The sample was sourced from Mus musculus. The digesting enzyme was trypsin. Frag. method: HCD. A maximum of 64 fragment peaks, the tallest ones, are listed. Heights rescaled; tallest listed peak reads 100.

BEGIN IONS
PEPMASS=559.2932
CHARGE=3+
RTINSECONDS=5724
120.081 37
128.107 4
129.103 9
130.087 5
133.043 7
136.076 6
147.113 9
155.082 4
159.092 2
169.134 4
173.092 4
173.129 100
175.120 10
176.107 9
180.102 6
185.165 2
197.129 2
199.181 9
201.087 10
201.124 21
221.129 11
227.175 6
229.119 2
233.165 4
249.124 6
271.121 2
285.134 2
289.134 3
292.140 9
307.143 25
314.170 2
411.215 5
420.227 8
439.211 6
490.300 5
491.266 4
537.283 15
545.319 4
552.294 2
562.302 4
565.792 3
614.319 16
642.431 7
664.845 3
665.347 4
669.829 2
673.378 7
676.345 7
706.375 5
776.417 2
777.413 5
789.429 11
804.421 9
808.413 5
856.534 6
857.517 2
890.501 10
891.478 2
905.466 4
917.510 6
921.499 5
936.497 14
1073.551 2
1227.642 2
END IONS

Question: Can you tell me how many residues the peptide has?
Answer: 15 residues long.

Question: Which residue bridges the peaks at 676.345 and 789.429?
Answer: The two peaks differ by 113.084; this matches leucine or isoleucine (L/I), residue mass 113.084.

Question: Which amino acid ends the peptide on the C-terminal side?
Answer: Lysine, symbol K.

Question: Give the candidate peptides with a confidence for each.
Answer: SLFTPGHFINAALC[Carbamidomethyl]K
Estimated confidence: near certain

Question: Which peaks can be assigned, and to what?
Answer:
y1	147.113
y2	307.143
y3	420.227
y4	491.266
y5	562.302
y6	676.345
y7	789.429
y8	936.497
y9	1073.551
y9++	537.283
y10++	565.792
y11++	614.319
y12++	664.845
b2	201.124
y1-H2O	129.103
y1-NH3	130.087
y2-H2O	289.134
a2	173.129
internal PG	155.082
internal FT-CO	221.129
internal FT	249.124
internal HF	285.134
internal PGH	292.140
internal PGHF	439.211
internal PGHFI	552.294
imm. F	120.081
imm. C(cam)	133.043
y12++ isotope	665.347